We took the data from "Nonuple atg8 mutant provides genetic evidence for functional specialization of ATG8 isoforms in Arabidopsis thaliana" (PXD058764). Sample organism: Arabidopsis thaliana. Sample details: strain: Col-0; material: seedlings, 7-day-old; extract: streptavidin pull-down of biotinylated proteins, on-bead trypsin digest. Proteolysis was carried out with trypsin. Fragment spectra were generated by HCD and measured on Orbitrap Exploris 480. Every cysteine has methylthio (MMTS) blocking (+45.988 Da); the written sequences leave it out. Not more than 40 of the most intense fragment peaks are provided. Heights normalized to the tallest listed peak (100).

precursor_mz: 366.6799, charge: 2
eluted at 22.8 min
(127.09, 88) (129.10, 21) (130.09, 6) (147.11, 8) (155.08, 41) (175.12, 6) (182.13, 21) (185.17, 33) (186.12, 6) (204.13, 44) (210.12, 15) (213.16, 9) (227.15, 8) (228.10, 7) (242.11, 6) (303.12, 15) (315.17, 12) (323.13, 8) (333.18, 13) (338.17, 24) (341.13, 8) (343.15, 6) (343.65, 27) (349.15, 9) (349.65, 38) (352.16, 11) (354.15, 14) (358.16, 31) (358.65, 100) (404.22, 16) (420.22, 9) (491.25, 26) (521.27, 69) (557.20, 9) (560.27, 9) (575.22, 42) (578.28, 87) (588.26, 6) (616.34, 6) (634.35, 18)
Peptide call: GPSSAEGK, probability 99%
Monoisotopic mass: 731.3450 Da | Backbone bonds with an ion: 7 of 7 | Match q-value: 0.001 | Specificity: one end was not made by the enzyme
Identified fragments: [(127.09, "a2"), (578.28, "y6"), (204.13, "y2"), (155.08, "b2"), (491.25, "y5"), (338.17, "y7^2"), (129.10, "y1-18"), (404.22, "y4"), (333.18, "y3"), (315.17, "y3-18"), (560.27, "y6-18"), (147.11, "y1"), (186.12, "y2-18"), (242.11, "b3"), (130.09, "y1-17")]